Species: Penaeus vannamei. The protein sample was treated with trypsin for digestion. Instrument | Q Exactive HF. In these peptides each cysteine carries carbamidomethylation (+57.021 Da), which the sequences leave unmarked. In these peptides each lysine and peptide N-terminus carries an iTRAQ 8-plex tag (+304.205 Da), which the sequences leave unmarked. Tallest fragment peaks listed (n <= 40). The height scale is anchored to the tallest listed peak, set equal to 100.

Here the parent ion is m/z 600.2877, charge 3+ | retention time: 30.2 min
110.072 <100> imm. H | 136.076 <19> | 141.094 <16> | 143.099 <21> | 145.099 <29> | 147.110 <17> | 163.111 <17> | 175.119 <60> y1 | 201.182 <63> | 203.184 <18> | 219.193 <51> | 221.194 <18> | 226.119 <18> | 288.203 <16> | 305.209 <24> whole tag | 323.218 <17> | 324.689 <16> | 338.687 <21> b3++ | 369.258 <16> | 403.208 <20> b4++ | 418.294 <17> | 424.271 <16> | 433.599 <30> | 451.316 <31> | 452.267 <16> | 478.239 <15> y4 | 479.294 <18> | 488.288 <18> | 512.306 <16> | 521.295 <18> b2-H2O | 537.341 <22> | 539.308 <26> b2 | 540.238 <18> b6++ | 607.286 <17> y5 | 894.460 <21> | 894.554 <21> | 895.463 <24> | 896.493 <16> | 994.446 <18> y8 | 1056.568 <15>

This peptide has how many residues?
12 residues in total.

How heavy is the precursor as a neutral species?
Mass (neutral) 1797.841 Da, computed as (m/z − 1.00728) × 3.

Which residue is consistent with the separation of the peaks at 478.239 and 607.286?
For a gap of 129.047, the match is glutamate (E), with residue mass 129.043.

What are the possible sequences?
FSHECNLEMTAR
P(correct): 99%
Runners-up: none

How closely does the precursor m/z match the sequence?
Calculation gives m/z 600.2888, hence an error of -1.8 ppm.

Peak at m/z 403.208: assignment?
The ion at m/z 403.208 is b4++, corresponding to the first 4 residues (FSHE), charge 2+.